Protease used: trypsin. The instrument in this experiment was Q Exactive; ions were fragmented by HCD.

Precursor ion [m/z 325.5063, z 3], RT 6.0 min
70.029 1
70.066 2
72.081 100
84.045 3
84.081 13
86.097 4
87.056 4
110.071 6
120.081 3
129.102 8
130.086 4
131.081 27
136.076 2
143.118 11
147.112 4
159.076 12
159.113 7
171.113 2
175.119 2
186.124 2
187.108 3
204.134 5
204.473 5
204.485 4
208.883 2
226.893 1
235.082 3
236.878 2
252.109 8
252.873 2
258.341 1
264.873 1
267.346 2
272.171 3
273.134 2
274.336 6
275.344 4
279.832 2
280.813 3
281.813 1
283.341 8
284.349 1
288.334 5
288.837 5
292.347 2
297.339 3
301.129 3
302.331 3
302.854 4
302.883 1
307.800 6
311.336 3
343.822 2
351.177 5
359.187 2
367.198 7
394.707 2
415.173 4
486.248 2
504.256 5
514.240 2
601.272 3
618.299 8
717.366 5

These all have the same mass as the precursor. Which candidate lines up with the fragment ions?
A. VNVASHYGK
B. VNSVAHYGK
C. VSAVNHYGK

The answer is C, VSAVNHYGK. Matches (b and y ions) = 4 for A, 4 for B and 9 for C.

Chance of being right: 0.99
Assignments: 72.081: imm V, 84.081: imm K-NH3, 87.056: imm N, 110.071: imm H, 129.102: y1-H2O+, 130.086: y1-NH3+, 131.081: internal SA-CO, 136.076: imm Y, 143.118: internal AV-CO, 147.112: y1+, 159.076: internal SA, 159.113: a2+, 171.113: internal AV, 186.124: y2-H2O+, 187.108: b2+, 204.134: y2+, 252.109: internal NH, 273.134: internal HY-CO, 301.129: internal HY, 351.177: internal VNH, 359.187: y6++, 367.198: y3+, 394.707: y7++, 415.173: internal NHY, 486.248: y4-H2O+, 504.256: y4+, 514.240: internal VNHY, 601.272: y5-NH3+, 618.299: y5+, 717.366: y6+